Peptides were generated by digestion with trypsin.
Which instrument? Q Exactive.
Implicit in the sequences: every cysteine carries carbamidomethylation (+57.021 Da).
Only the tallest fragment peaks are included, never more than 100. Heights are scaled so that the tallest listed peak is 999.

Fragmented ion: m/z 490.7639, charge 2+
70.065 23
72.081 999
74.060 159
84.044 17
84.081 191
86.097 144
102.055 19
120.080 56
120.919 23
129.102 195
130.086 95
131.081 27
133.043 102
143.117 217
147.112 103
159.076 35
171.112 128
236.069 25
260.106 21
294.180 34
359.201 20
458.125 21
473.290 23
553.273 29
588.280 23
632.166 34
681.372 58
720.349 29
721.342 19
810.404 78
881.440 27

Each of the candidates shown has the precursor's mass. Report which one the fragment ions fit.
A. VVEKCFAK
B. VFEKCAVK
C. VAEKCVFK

C

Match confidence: almost certain
Fragment assignments: imm(V) 72.081, a2 143.117, y1-H2O 129.102, imm(K-NH3) 84.081, b2 171.112, y1 147.112, imm(C(cam)) 133.043, y1-NH3 130.086, y6 810.404, y5 681.372, imm(F) 120.080, y2 294.180, y4 553.273, y7 881.440, b5 588.280, internal-CV 260.106, imm(E) 102.055, imm(E-H2O) 84.044